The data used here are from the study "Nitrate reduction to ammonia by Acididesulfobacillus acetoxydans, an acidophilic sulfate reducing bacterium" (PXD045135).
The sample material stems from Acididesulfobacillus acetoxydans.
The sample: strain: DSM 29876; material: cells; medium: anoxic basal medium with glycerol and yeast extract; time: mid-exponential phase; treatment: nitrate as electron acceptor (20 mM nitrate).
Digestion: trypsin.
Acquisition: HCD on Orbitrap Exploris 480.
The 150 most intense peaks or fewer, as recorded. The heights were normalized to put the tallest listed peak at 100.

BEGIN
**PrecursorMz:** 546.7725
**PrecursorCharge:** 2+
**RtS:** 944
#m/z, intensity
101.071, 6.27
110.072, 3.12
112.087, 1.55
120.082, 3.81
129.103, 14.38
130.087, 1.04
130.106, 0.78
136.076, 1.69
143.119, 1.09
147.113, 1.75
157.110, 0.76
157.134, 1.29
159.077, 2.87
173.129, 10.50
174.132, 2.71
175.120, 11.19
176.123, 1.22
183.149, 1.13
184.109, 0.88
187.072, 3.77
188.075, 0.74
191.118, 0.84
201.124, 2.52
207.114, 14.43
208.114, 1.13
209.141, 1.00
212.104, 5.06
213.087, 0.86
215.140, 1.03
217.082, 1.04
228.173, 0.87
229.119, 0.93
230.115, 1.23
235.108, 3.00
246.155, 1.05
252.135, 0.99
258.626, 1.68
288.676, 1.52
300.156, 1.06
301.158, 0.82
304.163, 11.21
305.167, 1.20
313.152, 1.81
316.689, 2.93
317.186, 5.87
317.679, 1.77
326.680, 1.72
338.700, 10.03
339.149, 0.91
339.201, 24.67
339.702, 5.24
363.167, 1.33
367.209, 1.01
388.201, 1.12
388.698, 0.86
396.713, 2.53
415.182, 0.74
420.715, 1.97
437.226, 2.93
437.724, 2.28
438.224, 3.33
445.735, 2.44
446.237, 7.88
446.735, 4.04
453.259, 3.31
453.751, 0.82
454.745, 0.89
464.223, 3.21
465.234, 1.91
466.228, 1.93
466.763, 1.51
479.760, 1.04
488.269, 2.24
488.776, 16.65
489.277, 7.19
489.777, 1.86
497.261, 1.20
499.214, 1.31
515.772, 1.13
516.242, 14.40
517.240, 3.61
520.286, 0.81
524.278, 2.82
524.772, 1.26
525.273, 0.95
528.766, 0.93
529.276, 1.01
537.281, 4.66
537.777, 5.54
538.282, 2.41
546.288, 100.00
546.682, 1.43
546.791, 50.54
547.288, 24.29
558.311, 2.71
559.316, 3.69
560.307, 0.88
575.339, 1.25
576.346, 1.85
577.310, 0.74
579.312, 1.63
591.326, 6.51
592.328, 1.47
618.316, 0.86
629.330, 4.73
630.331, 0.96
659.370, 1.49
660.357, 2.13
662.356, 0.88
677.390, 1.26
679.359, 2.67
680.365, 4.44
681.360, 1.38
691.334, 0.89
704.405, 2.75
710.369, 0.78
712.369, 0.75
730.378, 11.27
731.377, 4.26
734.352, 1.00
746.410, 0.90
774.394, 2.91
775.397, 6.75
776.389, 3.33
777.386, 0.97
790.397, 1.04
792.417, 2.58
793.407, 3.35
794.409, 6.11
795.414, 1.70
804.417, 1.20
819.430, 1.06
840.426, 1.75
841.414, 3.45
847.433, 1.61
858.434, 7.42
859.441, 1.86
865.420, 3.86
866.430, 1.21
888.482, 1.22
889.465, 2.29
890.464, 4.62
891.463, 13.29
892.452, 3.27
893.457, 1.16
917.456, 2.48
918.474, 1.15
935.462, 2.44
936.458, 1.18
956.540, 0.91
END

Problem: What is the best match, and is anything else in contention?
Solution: SFQTIPDER [high]

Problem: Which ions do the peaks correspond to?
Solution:
101.07	immonium Q
112.09	immonium R-NH3
120.08	immonium F
157.11	y1-H2O
175.12	y1
176.12	y1 isotope
207.11	a2
235.11	b2
258.63	y4++
304.16	y2
305.17	y2 isotope
363.17	b3
420.72	y7-H2O++
464.22	b4
499.21	y4-NH3
516.24	y4
517.24	y4 isotope
577.31	b5
629.33	y5
630.33	y5 isotope
712.37	y6-H2O
730.38	y6
731.38	y6 isotope
840.43	y7-H2O
841.41	y7-NH3
858.43	y7
859.44	y7 isotope

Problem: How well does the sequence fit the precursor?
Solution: Theory gives m/z 546.7696; the error is then +5.2 ppm.